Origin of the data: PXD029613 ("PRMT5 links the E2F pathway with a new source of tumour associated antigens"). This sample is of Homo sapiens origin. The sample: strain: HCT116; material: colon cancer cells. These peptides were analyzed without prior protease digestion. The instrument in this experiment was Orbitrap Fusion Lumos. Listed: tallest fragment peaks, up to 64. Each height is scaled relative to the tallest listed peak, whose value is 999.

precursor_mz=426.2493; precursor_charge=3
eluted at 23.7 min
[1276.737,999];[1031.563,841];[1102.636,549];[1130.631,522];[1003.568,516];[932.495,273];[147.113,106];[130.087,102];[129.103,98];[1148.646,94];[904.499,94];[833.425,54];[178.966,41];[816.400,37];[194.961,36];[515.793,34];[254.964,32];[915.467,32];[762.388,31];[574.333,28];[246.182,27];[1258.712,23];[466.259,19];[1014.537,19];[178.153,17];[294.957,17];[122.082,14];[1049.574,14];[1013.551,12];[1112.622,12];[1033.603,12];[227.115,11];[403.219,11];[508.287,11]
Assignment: SRTSSSRAVVVK
Confidence: 99%
Mods: none
Calculated monoisotopic mass: 1275.7259 Da
Precursor error: +0.1 ppm
Backbone bonds with an ion: 6 of 11
From protein: Keratin, type II cytoskeletal 8 (KRT8, P05787)
Position in protein: 453-464
Residues the ladder does not order: S1-R2, T3-R7
Fragment annotation:
mz,ion
1276.737,precursor
1031.563,b10
1102.636,a11
1130.631,b11
1003.568,a10
932.495,b9
147.113,y1
130.087,y1-NH3
129.103,y1-H2O
904.499,a9
833.425,b8
816.400,b8-NH3
915.467,b9-NH3
762.388,b7
246.182,y2
1014.537,b10-NH3
1013.551,b10-H2O
1112.622,b11-H2O
1033.603,y10
227.115,b2-NH3